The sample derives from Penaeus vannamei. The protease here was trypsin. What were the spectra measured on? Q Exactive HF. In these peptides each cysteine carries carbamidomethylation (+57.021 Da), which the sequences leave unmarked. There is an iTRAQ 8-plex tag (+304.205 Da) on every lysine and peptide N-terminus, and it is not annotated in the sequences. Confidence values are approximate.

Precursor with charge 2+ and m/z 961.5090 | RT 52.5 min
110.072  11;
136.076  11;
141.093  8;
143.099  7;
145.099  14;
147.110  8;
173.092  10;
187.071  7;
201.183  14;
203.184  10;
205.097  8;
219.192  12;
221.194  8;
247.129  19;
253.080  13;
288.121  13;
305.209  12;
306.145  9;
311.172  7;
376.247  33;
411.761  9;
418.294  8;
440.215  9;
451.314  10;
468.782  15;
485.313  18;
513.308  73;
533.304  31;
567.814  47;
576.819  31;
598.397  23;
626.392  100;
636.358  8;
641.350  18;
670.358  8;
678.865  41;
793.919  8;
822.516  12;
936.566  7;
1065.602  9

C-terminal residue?
Leucine or isoleucine (L/I).

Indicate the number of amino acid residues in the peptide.
Length: 15 residues.

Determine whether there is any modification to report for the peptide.
No.

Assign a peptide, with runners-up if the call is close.
  AHLPVNESFGFTADL (very high, 99%)

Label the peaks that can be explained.
- Imm-H, 110.072
- int(TA), 173.092
- int(AD), 187.071
- int(FG), 205.097
- y2, 247.129
- int(TAD), 288.121
- int(GFT), 306.145
- int(PVN), 311.172
- b1, 376.247
- int(PVNE), 440.215
- a2, 485.313
- b2, 513.308
- b7(2+), 533.304
- b8-H2O(2+), 567.814
- b8(2+), 576.819
- a3, 598.397
- b3, 626.392
- b9-H2O(2+), 641.350
- b10-NH3(2+), 670.358
- b10(2+), 678.865
- b12-H2O(2+), 793.919
- b5, 822.516
- b6, 936.566
- b7, 1065.602

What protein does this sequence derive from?
Elongation factor 2 (C7M84_017234, A0A423SKS4), residues 774 to 788.